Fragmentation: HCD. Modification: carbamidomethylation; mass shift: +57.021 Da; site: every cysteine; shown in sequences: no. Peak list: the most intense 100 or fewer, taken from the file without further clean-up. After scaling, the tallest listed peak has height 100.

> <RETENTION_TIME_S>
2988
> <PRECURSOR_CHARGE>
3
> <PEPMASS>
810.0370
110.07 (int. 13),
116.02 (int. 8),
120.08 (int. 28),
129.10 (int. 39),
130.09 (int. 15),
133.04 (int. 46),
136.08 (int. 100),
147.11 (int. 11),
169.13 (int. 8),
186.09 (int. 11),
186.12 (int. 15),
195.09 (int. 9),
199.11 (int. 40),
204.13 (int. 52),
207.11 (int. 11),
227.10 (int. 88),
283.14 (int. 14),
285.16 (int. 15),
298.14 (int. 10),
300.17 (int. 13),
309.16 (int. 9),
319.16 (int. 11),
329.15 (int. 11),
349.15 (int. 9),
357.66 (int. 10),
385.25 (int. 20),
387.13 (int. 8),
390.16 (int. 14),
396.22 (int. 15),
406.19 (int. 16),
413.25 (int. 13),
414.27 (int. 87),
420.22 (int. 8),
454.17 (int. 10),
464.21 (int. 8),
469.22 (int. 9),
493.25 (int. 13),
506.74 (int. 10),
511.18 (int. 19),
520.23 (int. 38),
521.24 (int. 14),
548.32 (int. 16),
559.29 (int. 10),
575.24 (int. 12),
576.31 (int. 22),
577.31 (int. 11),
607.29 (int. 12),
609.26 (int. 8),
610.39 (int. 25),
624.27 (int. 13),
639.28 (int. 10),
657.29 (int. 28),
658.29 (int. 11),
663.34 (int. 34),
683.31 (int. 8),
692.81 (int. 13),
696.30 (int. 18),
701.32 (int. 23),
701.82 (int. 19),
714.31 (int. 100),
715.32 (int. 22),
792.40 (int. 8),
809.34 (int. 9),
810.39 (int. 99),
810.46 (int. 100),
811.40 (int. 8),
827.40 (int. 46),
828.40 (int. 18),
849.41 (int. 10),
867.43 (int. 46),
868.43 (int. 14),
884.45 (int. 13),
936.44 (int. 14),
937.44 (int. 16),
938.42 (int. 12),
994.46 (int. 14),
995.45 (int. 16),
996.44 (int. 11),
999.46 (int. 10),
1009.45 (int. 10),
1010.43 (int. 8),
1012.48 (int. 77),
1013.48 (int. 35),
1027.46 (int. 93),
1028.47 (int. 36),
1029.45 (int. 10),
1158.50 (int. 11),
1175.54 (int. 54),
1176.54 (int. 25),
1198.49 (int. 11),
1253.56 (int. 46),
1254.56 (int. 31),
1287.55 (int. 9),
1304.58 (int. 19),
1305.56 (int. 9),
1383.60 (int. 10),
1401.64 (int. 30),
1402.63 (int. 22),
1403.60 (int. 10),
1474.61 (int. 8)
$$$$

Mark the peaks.
147.11 [y1], 204.13 [y2], 319.16 [y3], 406.19 [y4], 520.23 [y5], 657.29 [y6], 329.15 [y6(2+)], 714.31 [y7], 357.66 [y7(2+)], 827.40 [y8], 1012.48 [y10], 506.74 [y10(2+)], 1175.54 [y11], 1304.58 [y12], 1401.64 [y13], 701.32 [y13(2+)], 186.12 [b2], 300.17 [b3], 413.25 [b4], 576.31 [b5], 663.34 [b6], 867.43 [b8], 1027.46 [b9], 1253.56 [b11], 129.10 [y1-18], 130.09 [y1-17], 195.09 [y4-17(2+)], 639.28 [y6-18], 696.30 [y7-18], 349.15 [y7-17(2+)], 937.44 [y9-18], 469.22 [y9-18(2+)], 995.45 [y10-17], 1287.55 [y12-17], 692.81 [y13-17(2+)], 283.14 [b3-17], 396.22 [b4-17], 559.29 [b5-17], 792.40 [b7-18], 1009.45 [b9-18], 1010.43 [b9-17], 385.25 [a4], 548.32 [a5], 186.09 [int. GQ], 199.11 [int. PE-28], 227.10 [int. PE], 285.16 [int. GNL], 387.13 [int. CPE], 390.16 [int. PEY], 454.17 [int. HNSD], 575.24 [int. PEYGQ], 110.07 [immonium H], 120.08 [immonium F], 133.04 [immonium C(cam)], 136.08 [immonium Y], 521.24 [y5 M+1], 577.31 [b5 M+1], 658.29 [y6 M+1], 701.82 [y13(2+) M+1], 715.32 [y7 M+1], 828.40 [y8 M+1], 996.44 [y10-17 M+1], 1013.48 [y10 M+1], 1028.47 [b9 M+1], 1176.54 [y11 M+1], 1254.56 [b11 M+1], 1402.63 [y13 M+1]

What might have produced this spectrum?
KGNLYSFGCPEYGQLGHNSDGK
Conf.: high
Alternative assignments: nothing close

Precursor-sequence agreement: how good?
Since the calculated m/z is 810.0377, the error works out to -0.9 ppm.

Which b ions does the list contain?
b2, b3, b4, b5, b6, b8, b9 and b11.